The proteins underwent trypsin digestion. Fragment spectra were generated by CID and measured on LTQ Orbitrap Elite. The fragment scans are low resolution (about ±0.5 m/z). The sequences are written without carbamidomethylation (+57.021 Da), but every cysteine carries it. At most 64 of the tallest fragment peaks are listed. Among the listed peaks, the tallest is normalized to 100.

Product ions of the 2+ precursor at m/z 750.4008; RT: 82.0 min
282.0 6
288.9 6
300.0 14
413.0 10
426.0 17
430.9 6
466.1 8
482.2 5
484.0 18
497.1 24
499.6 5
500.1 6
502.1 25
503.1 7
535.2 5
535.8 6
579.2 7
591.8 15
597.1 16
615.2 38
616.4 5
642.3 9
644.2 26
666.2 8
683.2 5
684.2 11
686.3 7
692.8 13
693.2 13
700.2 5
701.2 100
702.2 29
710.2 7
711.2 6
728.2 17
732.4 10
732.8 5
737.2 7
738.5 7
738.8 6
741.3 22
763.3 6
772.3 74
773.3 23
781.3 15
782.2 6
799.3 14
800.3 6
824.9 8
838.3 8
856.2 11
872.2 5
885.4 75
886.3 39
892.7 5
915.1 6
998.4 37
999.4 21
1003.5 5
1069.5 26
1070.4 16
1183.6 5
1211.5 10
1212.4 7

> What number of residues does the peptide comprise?
Length: 14 residues.

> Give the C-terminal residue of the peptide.
R, arginine.

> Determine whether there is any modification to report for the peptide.
No, none to report.

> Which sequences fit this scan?
DTTLAILAGFAHNR
Confidence: confident, 99%

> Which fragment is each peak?
y2 (288.9); y3 (426.0); y4 (497.1); y5 (644.2); y6 (701.2); y7 (772.3); y8 (885.4); y9 (998.4); y9++ (499.6); y10 (1069.5); y10++ (535.2); y11++ (591.8); y12++ (642.3); y13++ (692.8); b5 (502.1); b6 (615.2); b7 (728.2); b8 (799.3); b9 (856.2); b10 (1003.5); b12 (1211.5); y6-H2O (683.2); y6-NH3 (684.2); b3-H2O (300.0); b4-H2O (413.0); b5-H2O (484.0); b6-H2O (597.1); b7-H2O (710.2); b8-H2O (781.3); b9-H2O (838.3); a7 (700.2); a12 (1183.6); parent-H2O++ (741.3); b5 13C (503.1); y6 13C (702.2); y7 13C (773.3); b8-H2O 13C (782.2); b8 13C (800.3); y8 13C (886.3); y9 13C (999.4); y10 13C (1070.4); b12 13C (1212.4)